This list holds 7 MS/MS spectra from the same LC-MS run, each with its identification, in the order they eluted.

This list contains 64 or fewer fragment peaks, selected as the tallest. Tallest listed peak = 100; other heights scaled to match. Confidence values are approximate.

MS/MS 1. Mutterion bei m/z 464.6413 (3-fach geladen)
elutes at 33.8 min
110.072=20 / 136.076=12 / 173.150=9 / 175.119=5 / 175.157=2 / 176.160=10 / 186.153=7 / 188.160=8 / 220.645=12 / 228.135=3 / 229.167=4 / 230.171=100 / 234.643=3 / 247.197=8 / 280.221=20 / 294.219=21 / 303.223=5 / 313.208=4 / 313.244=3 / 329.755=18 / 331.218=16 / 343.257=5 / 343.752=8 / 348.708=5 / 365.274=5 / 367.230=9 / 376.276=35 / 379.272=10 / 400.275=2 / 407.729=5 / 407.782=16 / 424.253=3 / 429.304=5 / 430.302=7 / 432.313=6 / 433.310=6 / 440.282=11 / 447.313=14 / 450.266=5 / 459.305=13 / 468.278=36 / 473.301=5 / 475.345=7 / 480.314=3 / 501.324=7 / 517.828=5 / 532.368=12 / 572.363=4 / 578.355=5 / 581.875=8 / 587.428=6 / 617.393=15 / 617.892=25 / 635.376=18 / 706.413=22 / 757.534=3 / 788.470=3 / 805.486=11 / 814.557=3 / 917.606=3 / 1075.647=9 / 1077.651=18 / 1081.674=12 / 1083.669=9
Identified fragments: y1 376.276 | y2 447.313 | y3 578.355 | y4 635.376 | y5 706.413 | y6 805.486 | b1 587.428 | b1 2+ 294.219 | b2 2+ 343.752 | b3 757.534 | b3 2+ 379.272 | b4 814.557 | b4 2+ 407.782 | b5 2+ 473.301 | y2-H2O 429.304 | VAG internal 228.135 | cleaved tag 230.171
Match: (tmt)-K(tmt)VAGMAK(tmt), very strong

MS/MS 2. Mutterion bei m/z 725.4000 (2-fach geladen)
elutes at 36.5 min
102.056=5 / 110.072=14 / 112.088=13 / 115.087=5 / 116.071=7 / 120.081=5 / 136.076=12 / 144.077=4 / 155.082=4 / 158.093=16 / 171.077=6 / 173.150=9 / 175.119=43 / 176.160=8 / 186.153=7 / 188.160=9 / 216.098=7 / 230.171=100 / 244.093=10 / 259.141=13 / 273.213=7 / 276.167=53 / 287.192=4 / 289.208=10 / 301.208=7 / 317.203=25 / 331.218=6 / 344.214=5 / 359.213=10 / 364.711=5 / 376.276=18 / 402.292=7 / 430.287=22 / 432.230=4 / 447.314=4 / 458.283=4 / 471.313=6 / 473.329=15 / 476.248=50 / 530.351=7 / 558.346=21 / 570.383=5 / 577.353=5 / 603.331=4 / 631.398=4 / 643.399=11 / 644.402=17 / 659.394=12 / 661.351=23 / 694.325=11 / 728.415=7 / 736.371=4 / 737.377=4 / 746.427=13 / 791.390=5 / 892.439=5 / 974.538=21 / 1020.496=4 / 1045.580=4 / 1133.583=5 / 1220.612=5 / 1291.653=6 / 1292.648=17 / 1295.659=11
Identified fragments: y1 175.119 | y2 276.167 | y4 476.248 | y7 791.390 | y8 892.439 | y9 1020.496 | y10 1133.583 | b1 317.203 | b2 430.287 | b3 558.346 | b4 659.394 | b5 746.427 | b7 974.538 | b8 1045.580 | y1-NH3 158.093 | y2-NH3 259.141 | b5-H2O 728.415 | a1 289.208 | a2 402.292 | a3 530.351 | a4 631.398 | imm E 102.056 | imm R-NH3 112.088 | cleaved tag 230.171
Match: (tmt)-SLQTSLDAETR, strong

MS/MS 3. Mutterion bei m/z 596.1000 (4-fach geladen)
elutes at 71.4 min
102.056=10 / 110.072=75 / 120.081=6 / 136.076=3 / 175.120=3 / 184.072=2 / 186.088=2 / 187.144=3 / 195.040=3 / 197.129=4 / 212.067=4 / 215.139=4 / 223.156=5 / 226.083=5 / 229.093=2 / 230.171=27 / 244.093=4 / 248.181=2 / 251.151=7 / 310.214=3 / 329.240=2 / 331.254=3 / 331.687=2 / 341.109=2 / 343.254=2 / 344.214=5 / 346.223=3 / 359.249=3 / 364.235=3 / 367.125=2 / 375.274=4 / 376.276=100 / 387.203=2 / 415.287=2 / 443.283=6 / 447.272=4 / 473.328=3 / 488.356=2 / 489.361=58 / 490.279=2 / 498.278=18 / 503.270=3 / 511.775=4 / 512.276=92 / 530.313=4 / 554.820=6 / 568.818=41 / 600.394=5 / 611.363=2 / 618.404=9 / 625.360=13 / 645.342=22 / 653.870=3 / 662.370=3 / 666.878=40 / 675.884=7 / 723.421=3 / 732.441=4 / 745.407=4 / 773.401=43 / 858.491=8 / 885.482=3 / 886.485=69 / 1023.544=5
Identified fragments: y1 376.276 | y2 489.361 | y3 618.404 | y4 732.441 | b1 344.214 | b2 443.283 | b3 530.313 | b4 645.342 | b5 773.401 | b6 886.485 | b7 1023.544 | b7 2+ 512.276 | b8 2+ 568.818 | b9 2+ 625.360 | b10 2+ 675.884 | y1-NH3 359.249 | y3-H2O 600.394 | b7-H2O 2+ 503.270 | b10-H2O 2+ 666.878 | b11-H2O 2+ 723.421 | a2 415.287 | a5 745.407 | a6 858.491 | AN internal 186.088 | IT-CO internal 187.144 | IT-H2O internal 197.129 | IT internal 215.139 | IH-CO internal 223.156 | NN internal 229.093 | DQ internal 244.093 | IH internal 251.151 | IHL internal 364.235 | imm E 102.056 | imm H 110.072 | cleaved tag 230.171
Match: (tmt)-NVSDQIHLITLANNELK(tmt) isolated at M+1, very strong

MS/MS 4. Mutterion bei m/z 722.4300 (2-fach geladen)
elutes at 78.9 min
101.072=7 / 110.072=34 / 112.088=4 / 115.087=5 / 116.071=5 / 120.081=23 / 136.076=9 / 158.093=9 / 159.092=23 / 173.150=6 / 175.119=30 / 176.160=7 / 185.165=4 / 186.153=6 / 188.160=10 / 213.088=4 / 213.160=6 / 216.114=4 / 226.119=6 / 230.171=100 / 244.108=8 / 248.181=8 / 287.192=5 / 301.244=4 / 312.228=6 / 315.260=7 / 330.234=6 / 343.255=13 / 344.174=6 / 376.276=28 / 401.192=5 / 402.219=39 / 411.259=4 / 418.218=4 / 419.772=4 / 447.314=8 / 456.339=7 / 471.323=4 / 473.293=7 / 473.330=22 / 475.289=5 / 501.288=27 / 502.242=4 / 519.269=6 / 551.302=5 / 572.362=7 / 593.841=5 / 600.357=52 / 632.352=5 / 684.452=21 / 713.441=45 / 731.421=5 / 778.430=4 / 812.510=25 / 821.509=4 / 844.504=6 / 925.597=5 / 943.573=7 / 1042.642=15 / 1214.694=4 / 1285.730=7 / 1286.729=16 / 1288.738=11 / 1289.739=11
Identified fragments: y1 175.119 | y3 418.218 | y4 519.269 | y5 632.352 | y6 731.421 | y7 844.504 | y8 943.573 | y9 1042.642 | b1 287.192 | b2 402.219 | b3 501.288 | b4 600.357 | b5 713.441 | b6 812.510 | b7 925.597 | y1-NH3 158.093 | y2-NH3 344.174 | y3-NH3 401.192 | y4-NH3 502.242 | a3 473.293 | a4 572.362 | VI-CO internal 185.165 | VI internal 213.160 | GW-CO internal 216.114 | GW internal 244.108 | VVI internal 312.228 | imm R-NH3 112.088 | imm W 159.092 | cleaved tag 230.171
Match: (tmt)-GDVVIVLTGWR, very strong

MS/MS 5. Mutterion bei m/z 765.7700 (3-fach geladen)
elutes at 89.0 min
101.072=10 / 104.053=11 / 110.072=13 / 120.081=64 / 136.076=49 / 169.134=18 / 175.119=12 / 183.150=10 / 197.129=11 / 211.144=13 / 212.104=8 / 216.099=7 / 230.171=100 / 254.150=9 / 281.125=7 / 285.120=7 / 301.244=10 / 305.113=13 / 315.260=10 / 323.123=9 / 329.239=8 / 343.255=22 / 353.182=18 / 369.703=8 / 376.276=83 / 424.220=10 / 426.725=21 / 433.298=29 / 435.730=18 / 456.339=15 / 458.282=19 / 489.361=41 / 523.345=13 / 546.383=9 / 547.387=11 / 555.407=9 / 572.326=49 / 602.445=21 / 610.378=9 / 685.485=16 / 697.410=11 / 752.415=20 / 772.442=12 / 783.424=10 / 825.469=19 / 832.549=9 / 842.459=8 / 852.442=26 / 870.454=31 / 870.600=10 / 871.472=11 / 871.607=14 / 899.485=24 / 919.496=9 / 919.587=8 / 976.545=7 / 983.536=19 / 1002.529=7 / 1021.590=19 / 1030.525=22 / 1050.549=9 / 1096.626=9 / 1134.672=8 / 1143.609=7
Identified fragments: y1 376.276 | y2 489.361 | y3 602.445 | b1 329.239 | b2 458.282 | b3 572.326 | b5 783.424 | b6 870.454 | b7 983.536 | b8 1096.626 | y4-CH4SO 685.485 | y5-CH4SO 832.549 | y6-CH4SO 919.587 | y8-CH4SO 1134.672 | b6-H2O 852.442 | a1 301.244 | a6 842.459 | imm Q 101.072 | imm M 104.053 | imm F 120.081 | cleaved tag 230.171
Match: (tmt)-VENPNSLISQSFM(ox)LLK(tmt) isolated at M+1, very strong

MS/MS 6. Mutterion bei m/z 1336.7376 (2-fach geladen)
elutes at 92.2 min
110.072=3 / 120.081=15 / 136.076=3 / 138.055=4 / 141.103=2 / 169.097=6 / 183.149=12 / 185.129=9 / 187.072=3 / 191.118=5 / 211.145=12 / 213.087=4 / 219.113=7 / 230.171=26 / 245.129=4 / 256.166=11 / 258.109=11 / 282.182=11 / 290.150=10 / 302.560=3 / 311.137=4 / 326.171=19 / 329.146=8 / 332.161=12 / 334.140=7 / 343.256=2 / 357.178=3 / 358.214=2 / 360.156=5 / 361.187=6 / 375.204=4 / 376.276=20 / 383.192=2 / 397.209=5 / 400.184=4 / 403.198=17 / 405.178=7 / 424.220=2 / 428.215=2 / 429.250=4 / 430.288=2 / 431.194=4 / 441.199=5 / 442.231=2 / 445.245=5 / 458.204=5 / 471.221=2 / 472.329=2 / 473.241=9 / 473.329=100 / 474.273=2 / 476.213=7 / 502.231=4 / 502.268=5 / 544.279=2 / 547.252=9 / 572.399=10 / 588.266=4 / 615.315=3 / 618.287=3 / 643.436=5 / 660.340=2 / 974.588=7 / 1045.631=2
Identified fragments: y1 376.276 | y2 473.329 | y3 572.399 | y4 643.436 | y7 974.588 | y8 1045.631 | b2 185.129 | b3 256.166 | b5 474.273 | b7 660.340 | ADA internal 258.109 | PLA internal 282.182 | AAF internal 290.150 | DPI internal 326.171 | ADAA internal 329.146 | PAY internal 332.161 | FAD internal 334.140 | DAAV internal 357.178 | FPL internal 358.214 | DFP internal 360.156 | AAFA internal 361.187 | AVDP internal 383.192 | APAY internal 403.198 | AFAD internal 405.178 | FPLA internal 429.250 | DPID internal 441.199 | PIDF internal 473.241 | PAYAV internal 502.268 | imm F 120.081 | imm Y 136.076 | cleaved tag 230.171
Match: IAAFADAAVDPIDFPLAPAYAVPK(tmt), strong

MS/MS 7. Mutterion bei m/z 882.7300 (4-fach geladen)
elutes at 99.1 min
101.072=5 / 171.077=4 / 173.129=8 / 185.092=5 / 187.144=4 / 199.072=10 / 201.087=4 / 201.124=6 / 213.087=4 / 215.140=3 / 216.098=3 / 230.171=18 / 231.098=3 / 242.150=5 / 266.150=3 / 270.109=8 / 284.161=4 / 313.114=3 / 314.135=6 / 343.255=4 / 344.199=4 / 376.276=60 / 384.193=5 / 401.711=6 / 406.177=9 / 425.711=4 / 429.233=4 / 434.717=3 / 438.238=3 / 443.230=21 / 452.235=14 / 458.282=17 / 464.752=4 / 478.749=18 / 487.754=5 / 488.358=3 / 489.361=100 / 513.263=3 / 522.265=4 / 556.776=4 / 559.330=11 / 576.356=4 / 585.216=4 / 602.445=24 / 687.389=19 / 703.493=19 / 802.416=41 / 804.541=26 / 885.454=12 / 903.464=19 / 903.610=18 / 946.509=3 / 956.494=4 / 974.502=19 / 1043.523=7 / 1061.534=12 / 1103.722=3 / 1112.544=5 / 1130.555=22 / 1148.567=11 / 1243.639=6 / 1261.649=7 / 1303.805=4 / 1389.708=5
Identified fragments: y1 376.276 | y2 489.361 | y3 602.445 | y4 703.493 | y5 804.541 | y6 903.610 | y8 1103.722 | y10 1303.805 | b1 343.255 | b2 458.282 | b3 559.330 | b4 687.389 | b5 802.416 | b6 903.464 | b7 974.502 | b8 1061.534 | b9 1148.567 | b10 1261.649 | b11 1389.708 | b6-H2O 885.454 | b7-H2O 956.494 | b8-H2O 1043.523 | b9-H2O 1130.555 | b10-H2O 1243.639 | a7 946.509 | SL-CO internal 173.129 | TI-CO internal 187.144 | AE internal 201.087 | SL internal 201.124 | TE-H2O internal 213.087 | TI internal 215.140 | QS internal 216.098 | TE internal 231.098 | LQ internal 242.150 | ESIV internal 429.233 | imm Q 101.072 | cleaved tag 230.171
Match: (tmt)-LDTQDTASSLQSDSTTETIAESIVTTILK(tmt) isolated at M+1, very strong

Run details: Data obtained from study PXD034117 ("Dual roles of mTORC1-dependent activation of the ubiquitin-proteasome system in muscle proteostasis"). Taxonomy: Mus musculus. Gastrocnemius or tibialis anterior lysed in SDC, trypsin digested, TMT 10-plex labeled, high-pH fractionated into 12 fractions; nanoLC (EASY-nLC 1000, C18, 90 min gradient) on Q Exactive HF, HCD. Recorded for this sample: material: skeletal muscle. Proteins were cut into peptides with trypsin. Instrument for these spectra: Q Exactive HF.